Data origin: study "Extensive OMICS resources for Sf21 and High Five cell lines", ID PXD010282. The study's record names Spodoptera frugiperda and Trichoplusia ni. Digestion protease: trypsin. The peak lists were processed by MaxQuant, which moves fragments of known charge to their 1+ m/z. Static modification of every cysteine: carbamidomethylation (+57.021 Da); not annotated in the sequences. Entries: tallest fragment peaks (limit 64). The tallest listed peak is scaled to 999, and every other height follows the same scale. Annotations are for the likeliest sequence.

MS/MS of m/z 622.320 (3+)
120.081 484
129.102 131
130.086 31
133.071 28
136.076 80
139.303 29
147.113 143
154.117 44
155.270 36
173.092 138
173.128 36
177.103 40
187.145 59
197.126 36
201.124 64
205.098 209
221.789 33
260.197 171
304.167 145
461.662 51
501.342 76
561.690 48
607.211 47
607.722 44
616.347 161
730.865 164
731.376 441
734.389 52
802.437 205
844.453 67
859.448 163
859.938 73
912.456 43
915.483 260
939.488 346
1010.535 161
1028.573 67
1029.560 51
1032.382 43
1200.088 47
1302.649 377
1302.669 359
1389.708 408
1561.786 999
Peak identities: none
Peptide matches: none found